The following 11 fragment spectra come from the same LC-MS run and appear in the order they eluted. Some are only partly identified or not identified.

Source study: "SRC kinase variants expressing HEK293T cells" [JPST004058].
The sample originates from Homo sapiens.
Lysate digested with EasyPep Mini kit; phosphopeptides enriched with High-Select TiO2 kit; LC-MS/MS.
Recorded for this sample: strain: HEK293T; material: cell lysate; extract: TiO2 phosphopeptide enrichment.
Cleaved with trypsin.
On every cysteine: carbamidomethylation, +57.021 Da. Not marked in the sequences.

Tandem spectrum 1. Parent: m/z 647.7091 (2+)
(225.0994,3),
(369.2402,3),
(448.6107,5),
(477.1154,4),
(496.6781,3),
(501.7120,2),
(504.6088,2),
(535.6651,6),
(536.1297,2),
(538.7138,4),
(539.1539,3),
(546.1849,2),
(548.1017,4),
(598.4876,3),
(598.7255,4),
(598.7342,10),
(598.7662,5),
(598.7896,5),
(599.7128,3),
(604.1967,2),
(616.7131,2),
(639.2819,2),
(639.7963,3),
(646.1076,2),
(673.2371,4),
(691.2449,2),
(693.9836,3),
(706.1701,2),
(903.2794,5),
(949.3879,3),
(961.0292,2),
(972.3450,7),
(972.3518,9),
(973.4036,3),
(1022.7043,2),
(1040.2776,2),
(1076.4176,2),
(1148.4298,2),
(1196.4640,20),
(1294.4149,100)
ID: SHPS(ph)DESGY(ph)R
Reliability: likely
Next best: SHPS(ph)DES(ph)GYR [long shot]; SHPSDES(ph)GY(ph)R [long shot]
Labelled peaks (top candidate): 1294.4149 = precursor; 972.3450 = y8-H3PO4; 535.6651 = y8^2; 598.7255 = precursor-H3PO4^2; 673.2371 = y5-H2O; 225.0994 = b2; 691.2449 = y5; 604.1967 = y9^2

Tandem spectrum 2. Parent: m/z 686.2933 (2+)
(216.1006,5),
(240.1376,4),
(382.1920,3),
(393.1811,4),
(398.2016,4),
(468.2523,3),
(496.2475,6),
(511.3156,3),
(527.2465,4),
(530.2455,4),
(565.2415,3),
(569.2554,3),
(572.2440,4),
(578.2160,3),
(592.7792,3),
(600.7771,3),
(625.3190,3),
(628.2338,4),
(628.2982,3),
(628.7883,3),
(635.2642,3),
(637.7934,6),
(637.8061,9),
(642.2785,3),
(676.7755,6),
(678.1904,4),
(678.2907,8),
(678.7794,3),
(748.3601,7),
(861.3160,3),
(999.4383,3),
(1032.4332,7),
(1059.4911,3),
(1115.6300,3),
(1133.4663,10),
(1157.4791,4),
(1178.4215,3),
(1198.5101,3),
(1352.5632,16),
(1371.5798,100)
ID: THTGVQPY(ph)TCK
Reliability: likely
Next best: THTGVQPYT(ph)CK [long shot]
Labelled peaks (top candidate): 1371.5798 = precursor; 1133.4663 = y9; 1032.4332 = y8; 496.2475 = b5

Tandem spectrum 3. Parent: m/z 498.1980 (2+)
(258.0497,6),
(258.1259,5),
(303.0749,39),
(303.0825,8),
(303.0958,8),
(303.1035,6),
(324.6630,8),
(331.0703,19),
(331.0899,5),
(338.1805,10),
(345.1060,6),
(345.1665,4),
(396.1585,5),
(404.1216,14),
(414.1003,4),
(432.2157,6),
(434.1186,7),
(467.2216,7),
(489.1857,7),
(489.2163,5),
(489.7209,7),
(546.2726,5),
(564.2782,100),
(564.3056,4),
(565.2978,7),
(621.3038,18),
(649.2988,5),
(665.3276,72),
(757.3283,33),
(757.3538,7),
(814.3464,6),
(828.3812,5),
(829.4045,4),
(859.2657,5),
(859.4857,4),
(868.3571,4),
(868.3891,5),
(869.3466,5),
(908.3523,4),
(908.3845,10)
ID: SY(ph)TPEYR
Reliability: very likely
Next best: none close
Labelled peaks: 564.2782 = y4; 665.3276 = y5; 303.0749 = a2; 331.0703 = b2; 404.1216 = a3; 338.1805 = y2; 467.2216 = y3; 489.1857 = precursor-H2O^2; 546.2726 = y4-H2O; 414.1003 = b3-H2O; 908.3523 = y6

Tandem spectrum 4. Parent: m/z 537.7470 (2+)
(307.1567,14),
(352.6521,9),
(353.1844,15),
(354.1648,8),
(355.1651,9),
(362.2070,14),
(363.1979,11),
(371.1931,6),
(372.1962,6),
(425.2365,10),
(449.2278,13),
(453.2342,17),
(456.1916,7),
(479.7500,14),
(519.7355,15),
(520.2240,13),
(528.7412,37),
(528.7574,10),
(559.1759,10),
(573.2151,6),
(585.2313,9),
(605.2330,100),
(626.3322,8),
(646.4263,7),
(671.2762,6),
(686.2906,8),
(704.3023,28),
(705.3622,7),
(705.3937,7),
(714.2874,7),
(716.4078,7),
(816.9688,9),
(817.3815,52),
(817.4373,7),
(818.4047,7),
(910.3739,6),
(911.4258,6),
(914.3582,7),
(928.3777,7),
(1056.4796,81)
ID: QELVY(ph)TNK
Reliability: near certain
Next best: none close
Labelled peaks: 605.2330 = y4; 817.3815 = y6; 528.7412 = precursor-H2O^2; 704.3023 = y5; 453.2342 = b4-NH3; 353.1844 = b3-H2O; 362.2070 = y3; 585.2313 = int. ELVY(ph); 352.6521 = y5^2; 686.2906 = y5-H2O; 354.1648 = b3-NH3; 928.3777 = b7; 456.1916 = int. LVY(ph); 910.3739 = b7-H2O; 371.1931 = b3

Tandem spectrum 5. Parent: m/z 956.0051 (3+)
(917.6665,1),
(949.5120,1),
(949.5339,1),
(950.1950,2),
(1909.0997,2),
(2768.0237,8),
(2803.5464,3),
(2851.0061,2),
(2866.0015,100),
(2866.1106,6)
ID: no peptide assigned

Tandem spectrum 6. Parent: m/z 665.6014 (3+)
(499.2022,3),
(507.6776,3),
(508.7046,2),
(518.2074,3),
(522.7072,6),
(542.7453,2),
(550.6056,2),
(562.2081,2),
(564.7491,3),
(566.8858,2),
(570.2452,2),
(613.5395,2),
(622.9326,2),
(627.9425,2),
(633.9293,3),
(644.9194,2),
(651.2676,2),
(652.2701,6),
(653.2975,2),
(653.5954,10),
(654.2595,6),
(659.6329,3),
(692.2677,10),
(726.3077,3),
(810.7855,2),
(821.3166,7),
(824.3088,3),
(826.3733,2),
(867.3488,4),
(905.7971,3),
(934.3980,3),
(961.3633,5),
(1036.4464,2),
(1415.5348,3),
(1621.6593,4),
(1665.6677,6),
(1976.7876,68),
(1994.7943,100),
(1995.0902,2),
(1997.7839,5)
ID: EAEHLY(ph)HTLESSY(ph)QK
Reliability: very likely
Next best: none close
Labelled peaks: 1994.7943 = precursor; 692.2677 = y5; 821.3166 = y6; 1665.6677 = y12; 652.2701 = b10^2; 1415.5348 = y10; 934.3980 = y7; 518.2074 = y3

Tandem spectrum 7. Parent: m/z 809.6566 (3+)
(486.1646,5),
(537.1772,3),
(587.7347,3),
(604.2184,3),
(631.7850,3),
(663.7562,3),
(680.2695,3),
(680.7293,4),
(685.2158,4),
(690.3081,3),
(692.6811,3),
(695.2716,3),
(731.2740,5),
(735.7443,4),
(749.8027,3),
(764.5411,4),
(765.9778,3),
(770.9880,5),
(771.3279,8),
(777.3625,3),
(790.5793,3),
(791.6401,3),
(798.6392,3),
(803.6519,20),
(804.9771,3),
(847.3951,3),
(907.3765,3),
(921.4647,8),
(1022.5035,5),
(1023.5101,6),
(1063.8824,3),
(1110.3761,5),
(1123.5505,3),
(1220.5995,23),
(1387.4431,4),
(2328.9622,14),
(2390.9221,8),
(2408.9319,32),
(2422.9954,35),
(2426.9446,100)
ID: EY(ph)IEHCNT(ph)PTTDSDSSIAVK
Reliability: very likely
Next best: none close
Labelled peaks: 2426.9446 = precursor; 1220.5995 = y12; 803.6519 = precursor-H2O^3; 1023.5101 = y10 13C; 1022.5035 = y10; 486.1646 = b3; 1387.4431 = b10-H2O; 1123.5505 = y11

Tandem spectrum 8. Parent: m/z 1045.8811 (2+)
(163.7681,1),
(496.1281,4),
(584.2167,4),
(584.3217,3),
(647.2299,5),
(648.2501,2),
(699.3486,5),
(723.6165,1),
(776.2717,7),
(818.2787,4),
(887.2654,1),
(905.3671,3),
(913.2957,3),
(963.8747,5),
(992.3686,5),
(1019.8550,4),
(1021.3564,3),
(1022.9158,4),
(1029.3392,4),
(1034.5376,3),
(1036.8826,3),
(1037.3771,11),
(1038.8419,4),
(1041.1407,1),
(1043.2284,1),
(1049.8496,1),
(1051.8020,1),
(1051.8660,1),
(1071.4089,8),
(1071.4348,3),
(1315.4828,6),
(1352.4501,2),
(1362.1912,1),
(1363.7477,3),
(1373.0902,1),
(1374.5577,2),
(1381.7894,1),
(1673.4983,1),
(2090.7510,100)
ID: SWDEEEEDEY(ph)DYFVR
Reliability: very likely
Next best: none close
Labelled peaks: 2090.7510 = precursor; 1037.3771 = precursor-NH3^2; 1071.4089 = y7; 776.2717 = b6; 1315.4828 = y9; 699.3486 = y5; 647.2299 = b5; 1036.8826 = precursor-H2O^2; 584.3217 = y4

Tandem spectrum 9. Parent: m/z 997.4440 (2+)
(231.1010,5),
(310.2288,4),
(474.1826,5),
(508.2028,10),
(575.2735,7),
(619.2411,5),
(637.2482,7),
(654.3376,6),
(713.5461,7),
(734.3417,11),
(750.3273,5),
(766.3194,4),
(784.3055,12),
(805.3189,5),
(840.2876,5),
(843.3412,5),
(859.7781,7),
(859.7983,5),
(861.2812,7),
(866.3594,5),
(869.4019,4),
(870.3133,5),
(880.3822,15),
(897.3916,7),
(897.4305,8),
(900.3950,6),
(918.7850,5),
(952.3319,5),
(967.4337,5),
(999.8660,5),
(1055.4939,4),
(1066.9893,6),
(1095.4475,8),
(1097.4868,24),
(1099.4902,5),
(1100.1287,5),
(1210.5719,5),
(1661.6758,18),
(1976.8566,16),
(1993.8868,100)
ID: YNTEEFITVY(ph)PTDPPK
Reliability: very likely
Next best: none close
Labelled peaks: 1993.8868 = precursor; 1097.4868 = y9; 880.3822 = b7-NH3; 784.3055 = b6; 508.2028 = b4; 897.3916 = b7; 637.2482 = b5; 654.3376 = y6; 1210.5719 = y10; 619.2411 = b5-H2O; 474.1826 = int. NTEE; 869.4019 = a7; 766.3194 = b6-H2O

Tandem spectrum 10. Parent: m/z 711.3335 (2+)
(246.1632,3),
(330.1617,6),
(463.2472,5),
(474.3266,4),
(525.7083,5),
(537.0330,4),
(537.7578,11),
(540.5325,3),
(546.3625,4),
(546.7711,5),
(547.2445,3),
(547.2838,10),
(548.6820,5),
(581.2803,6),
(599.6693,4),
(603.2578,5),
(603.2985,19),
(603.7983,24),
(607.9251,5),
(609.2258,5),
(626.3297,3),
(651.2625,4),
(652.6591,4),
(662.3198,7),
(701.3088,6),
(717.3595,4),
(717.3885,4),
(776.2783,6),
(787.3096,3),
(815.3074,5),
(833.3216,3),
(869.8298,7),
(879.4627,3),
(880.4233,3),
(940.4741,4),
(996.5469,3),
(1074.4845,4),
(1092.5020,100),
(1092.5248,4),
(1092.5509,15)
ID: SELPDYY(ph)LTIK
Reliability: very likely
Next best: SELPDY(ph)YLTIK [long shot]
Labelled peaks (top candidate): 1092.5020 = y8; 603.7983 = y9^2 13C; 603.2985 = y9^2; 330.1617 = b3; 474.3266 = y4; 1074.4845 = y8-H2O; 717.3595 = y5; 880.4233 = y6

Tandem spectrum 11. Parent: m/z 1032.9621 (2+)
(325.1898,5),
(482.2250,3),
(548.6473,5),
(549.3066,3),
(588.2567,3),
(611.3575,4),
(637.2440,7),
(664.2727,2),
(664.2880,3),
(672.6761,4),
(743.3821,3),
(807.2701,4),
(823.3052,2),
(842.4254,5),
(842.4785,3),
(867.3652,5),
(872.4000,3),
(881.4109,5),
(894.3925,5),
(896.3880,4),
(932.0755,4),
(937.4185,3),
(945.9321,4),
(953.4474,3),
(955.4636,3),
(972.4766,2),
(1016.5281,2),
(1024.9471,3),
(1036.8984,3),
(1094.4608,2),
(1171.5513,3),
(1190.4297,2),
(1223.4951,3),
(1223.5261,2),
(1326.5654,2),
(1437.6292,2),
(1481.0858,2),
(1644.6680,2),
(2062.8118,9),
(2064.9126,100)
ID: SSEPVQLTEAETEY(ph)FVR
Reliability: near certain
Next best: none close
Labelled peaks: 2064.9126 = precursor; 842.4254 = b8; 881.4109 = y14^2; 945.9321 = y15^2; 664.2880 = y4; 1171.5513 = b11; 872.4000 = y14-H2O^2; 482.2250 = b5-H2O; 953.4474 = b9-H2O; 937.4185 = y15-NH3^2; 1223.4951 = y9; 1644.6680 = b14; 1094.4608 = y8; 1437.6292 = y11